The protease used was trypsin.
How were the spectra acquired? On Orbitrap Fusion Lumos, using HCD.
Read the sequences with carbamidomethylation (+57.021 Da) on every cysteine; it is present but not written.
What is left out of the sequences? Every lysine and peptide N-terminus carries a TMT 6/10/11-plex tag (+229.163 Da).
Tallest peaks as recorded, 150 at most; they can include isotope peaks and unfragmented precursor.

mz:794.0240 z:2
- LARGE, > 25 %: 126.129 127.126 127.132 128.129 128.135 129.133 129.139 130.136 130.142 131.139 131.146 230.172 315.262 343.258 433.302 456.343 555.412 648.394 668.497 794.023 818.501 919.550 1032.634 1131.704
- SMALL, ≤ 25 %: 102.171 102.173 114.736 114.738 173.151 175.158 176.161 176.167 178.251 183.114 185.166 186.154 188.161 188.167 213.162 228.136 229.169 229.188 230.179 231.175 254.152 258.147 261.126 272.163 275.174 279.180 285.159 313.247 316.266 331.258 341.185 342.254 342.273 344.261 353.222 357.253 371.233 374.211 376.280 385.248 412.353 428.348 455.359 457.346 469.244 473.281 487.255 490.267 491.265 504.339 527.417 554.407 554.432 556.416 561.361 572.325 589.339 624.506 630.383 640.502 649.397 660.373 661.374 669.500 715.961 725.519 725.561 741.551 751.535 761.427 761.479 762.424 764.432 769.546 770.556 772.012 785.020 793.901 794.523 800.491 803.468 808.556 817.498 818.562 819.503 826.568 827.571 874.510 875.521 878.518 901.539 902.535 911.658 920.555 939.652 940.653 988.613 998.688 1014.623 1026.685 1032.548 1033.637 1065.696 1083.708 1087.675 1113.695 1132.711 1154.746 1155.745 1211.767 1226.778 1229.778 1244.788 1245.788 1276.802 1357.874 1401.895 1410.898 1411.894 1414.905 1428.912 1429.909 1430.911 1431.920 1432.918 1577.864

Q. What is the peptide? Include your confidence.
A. LLVITGLSGAGK (confident, 99%)

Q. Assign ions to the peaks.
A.
* 376.280 = y1 +K
* 433.302 = y2 +G
* 504.339 = y3 +A
* 561.361 = y4 +G
* 648.394 = y5 +S
* 761.479 = y6 +L
* 818.501 = y7 +G
* 919.550 = y8 +T
* 1032.634 = y9 +I
* 1131.704 = y10 +V
* 1244.788 = y11 +L
* 343.258 = b1 +L
* 456.343 = b2 +L
* 555.412 = b3 +V
* 668.497 = b4 +I
* 769.546 = b5 +T
* 826.568 = b6 +G
* 939.652 = b7 +L
* 1026.685 = b8 +S
* 1083.708 = b9 +G
* 1154.746 = b10 +A
* 1211.767 = b11 +G
* 630.383 = y5-H2O
* 800.491 = y7-H2O
* 901.539 = y8-H2O
* 1014.623 = y9-H2O
* 1113.695 = y10-H2O
* 1226.778 = y11-H2O
* 751.535 = b5-H2O
* 808.556 = b6-H2O
* 1065.696 = b9-H2O
* 315.262 = a1
* 428.348 = a2
* 527.417 = a3
* 640.502 = a4
* 741.551 = a5
* 911.658 = a7
* 998.688 = a8
* 785.020 = parent-H2O²⁺
* 794.023 = parent²⁺
* 185.166 = int LV-CO
* 213.162 = int LV
* 254.152 = int ITG-H2O
* 258.147 = int GLS
* 272.163 = int ITG
* 371.233 = int VITG
* 385.248 = int ITGL
* 230.172 = tag ion
* 126.129 = reporter
* 127.126 = reporter
* 127.132 = reporter
* 128.129 = reporter
* 128.135 = reporter
* 129.133 = reporter
* 129.139 = reporter
* 130.136 = reporter
* 130.142 = reporter
* 131.139 = reporter
* 131.146 = reporter
* 231.175 = tag ion+i
* 316.266 = a1+i
* 344.261 = b1+i
* 457.346 = b2+i
* 556.416 = b3+i
* 649.397 = y5+i
* 669.500 = b4+i
* 770.556 = b5+i
* 794.523 = parent²⁺+i
* 819.503 = y7+i
* 827.571 = b6+i
* 902.535 = y8-H2O+i
* 920.555 = y8+i
* 940.653 = b7+i
* 1033.637 = y9+i
* 1132.711 = y10+i
* 1155.745 = b10+i
* 1245.788 = y11+i

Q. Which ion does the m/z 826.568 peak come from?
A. Ion: b6. m/z: 826.568. Corresponds to the first 6 residues (LLVITG), charge 1+.

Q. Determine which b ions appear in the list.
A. b1, b2, b3, b4, b5, b6, b7, b8, b9, b10 and b11.

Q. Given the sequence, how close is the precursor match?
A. Computed m/z 794.0159, giving +10.2 ppm error.

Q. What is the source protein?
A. Nucleotide-binding protein Dhaf_4722 (Dhaf_4722, B8FYW5), residues 8 to 19.